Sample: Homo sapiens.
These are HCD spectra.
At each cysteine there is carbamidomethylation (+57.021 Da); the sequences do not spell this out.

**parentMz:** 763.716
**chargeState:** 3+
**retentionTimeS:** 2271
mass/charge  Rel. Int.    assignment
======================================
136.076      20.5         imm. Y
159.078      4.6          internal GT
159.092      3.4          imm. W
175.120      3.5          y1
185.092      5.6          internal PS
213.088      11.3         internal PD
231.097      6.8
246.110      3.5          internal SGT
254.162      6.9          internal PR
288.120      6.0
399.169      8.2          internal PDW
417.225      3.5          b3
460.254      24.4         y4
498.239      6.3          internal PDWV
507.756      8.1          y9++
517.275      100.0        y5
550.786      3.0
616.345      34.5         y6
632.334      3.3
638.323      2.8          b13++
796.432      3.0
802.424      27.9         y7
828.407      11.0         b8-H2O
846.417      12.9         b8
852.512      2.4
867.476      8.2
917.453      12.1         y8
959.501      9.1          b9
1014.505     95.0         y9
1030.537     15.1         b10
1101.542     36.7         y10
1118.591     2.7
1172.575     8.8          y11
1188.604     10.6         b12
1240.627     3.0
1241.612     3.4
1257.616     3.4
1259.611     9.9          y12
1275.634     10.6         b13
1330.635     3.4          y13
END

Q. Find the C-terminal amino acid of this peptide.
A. That is arginine (R).

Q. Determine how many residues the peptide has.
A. 22 amino acid residues.

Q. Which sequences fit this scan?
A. YPRPSSGTLASASPDWVGPSTR
Match confidence: 0.99